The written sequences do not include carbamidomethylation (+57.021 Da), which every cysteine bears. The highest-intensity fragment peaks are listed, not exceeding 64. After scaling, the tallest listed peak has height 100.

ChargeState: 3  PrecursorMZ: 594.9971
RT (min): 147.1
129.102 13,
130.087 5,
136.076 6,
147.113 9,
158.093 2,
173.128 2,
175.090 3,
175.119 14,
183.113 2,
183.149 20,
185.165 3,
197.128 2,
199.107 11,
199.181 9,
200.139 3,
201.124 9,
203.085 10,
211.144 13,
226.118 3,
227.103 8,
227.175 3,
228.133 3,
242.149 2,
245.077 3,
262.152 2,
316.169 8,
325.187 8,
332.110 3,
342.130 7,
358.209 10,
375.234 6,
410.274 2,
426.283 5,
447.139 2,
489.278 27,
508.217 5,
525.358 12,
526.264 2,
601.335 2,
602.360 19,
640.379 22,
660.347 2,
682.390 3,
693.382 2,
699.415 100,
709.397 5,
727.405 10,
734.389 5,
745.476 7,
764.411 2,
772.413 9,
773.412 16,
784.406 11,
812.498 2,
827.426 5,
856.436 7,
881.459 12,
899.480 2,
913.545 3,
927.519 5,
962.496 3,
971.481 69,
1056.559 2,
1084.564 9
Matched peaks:
m/z 158.093: y1-NH3
m/z 173.128: internal-IS-CO
m/z 175.119: y1
m/z 183.113: internal-IS-H2O
m/z 183.149: internal-LP-CO
m/z 200.139: internal-LN-CO
m/z 201.124: internal-IS
m/z 211.144: internal-LP
m/z 228.133: internal-LN
m/z 245.077: internal-ED
m/z 262.152: y2
m/z 325.187: internal-PLN
m/z 332.110: internal-DSE
m/z 358.209: y3-NH3
m/z 375.234: y3
m/z 426.283: b4
m/z 447.139: internal-DSED
m/z 489.278: y4
m/z 525.358: b5
m/z 602.360: y5
m/z 640.379: b6
m/z 682.390: y6-NH3
m/z 699.415: y6
m/z 709.397: b7-H2O
m/z 727.405: b7
m/z 812.498: y7
m/z 927.519: y8
m/z 971.481: b9
m/z 1056.559: y9
m/z 1084.564: b10
Peptide: IRGVVDSEDLPLNISR - moderate / IRGVVDSEDIPLNLSR - very weak
Mass alone cannot separate the I and L versions.

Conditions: Sample origin: Homo sapiens. The sample: material: cell line; strain: HEYA8. The technique used to fragment the peptides was HCD.